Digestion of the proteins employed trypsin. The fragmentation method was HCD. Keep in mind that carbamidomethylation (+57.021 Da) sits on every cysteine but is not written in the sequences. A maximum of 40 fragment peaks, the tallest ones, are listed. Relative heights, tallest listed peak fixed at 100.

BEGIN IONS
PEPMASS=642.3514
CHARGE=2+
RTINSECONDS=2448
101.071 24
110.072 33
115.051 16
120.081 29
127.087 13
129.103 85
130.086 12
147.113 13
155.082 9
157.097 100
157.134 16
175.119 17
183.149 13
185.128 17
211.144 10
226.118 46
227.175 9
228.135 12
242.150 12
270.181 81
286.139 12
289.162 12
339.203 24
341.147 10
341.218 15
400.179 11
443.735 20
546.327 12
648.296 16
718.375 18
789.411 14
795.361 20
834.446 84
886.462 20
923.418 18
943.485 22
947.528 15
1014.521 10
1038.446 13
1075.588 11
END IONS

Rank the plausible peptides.
(carb)-ILAGPAGDSNVVK
Posterior probability: 0.99

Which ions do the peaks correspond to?
147.113 [y1]; 546.327 [y5]; 718.375 [y7]; 789.411 [y8]; 886.462 [y9]; 443.735 [y9^2+]; 943.485 [y10]; 1014.521 [y11]; 157.097 [b1]; 270.181 [b2]; 341.218 [b3]; 130.086 [y1-NH3]; 129.103 [a1]; 127.087 [int. GP-CO]; 155.082 [int. GP]; 157.134 [int. LA-CO]; 185.128 [int. LA]; 226.118 [int. AGP]; 242.150 [int. LAG]; 339.203 [int. LAGP]; 341.147 [int. PAGD]